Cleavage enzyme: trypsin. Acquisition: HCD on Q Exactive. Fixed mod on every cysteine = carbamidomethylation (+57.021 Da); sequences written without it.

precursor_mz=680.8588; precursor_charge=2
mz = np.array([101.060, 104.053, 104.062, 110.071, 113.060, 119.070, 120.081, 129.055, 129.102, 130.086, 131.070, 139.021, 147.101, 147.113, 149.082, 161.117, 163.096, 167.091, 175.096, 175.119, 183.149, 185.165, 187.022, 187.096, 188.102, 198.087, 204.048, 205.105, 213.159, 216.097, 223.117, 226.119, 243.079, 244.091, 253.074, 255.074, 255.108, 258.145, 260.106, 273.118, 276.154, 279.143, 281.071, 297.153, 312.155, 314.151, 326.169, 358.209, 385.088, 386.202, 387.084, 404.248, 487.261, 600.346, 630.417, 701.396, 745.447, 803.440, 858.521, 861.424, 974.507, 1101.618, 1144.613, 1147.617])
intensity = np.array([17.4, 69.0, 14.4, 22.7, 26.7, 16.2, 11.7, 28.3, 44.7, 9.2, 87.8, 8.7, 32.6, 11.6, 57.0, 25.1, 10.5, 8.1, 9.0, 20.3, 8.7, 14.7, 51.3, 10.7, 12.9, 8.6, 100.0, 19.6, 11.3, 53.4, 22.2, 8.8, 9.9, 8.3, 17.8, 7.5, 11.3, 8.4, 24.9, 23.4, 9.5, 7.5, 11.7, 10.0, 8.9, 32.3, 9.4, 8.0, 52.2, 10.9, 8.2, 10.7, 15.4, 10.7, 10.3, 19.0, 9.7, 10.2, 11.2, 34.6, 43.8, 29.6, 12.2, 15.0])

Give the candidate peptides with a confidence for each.
#1 MQNELDILKEK, probability 95%

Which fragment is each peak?
104.053 M immonium
129.102 y1-18
130.086 y1-17
147.113 y1
243.079 b2-17
258.145 y2-18
260.106 b2
276.154 y2
404.248 y3
630.417 y5
745.447 y6
858.521 y7
1101.618 y9
Likely interfering peptide: NTGIICTIGPASR [z=2] - y1 175.119, b2 216.097, b3 273.118, b4 386.202, y5 487.261, y6 600.346, y7 701.396, y8 861.424, y9 974.507, y11 1144.613